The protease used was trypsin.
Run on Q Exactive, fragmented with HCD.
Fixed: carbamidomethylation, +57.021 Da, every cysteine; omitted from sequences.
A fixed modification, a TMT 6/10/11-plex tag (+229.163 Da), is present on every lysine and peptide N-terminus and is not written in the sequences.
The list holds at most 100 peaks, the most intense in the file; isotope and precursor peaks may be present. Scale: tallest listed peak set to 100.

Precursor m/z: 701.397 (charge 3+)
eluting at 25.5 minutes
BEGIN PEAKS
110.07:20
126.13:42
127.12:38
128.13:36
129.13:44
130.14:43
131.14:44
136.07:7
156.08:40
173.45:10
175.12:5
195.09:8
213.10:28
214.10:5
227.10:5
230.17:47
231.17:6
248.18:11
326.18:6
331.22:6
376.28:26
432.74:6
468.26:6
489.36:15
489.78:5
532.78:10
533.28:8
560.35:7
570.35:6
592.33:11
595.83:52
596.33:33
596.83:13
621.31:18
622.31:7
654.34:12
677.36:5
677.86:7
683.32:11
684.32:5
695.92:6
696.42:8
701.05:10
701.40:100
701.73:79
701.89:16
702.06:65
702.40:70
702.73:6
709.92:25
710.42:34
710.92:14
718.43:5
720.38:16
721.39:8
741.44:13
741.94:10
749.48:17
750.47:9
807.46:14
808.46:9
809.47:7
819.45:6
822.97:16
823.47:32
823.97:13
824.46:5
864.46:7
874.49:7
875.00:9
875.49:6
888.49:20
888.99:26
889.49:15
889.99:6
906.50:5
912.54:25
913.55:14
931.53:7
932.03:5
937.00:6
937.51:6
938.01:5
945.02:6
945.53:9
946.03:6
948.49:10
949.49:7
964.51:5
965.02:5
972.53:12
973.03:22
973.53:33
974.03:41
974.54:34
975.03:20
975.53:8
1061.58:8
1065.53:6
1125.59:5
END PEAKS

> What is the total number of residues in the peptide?
It contains 11 residues.

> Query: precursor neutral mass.
2101.169 Da, which is the difference m/z − 1.00728 multiplied by 3.

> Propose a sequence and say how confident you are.
FEDKPDYPYLK
Certainty: confident
Also possible: none in contention

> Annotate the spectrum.
- 126.13: reporter
- 127.12: reporter
- 128.13: reporter
- 129.13: reporter
- 130.14: reporter
- 131.14: reporter
- 136.07: imm. Y
- 230.17: tag ion
- 231.17: tag ion 13C
- 376.28: y1
- 489.36: y2
- 489.78: b4 2+
- 570.35: int DKP
- 595.83: b6 2+
- 596.33: b6 2+ 13C
- 596.83: b6 2+ 13C2
- 621.31: b3
- 622.31: b3 13C
- 677.36: b7 2+
- 677.86: b7 2+ 13C
- 701.40: precursor 3+
- 701.73: precursor 3+ 13C
- 702.06: precursor 3+ 13C2
- 741.44: y8 2+
- 741.94: y8 2+ 13C
- 749.48: y4
- 912.54: y5
- 913.55: y5 13C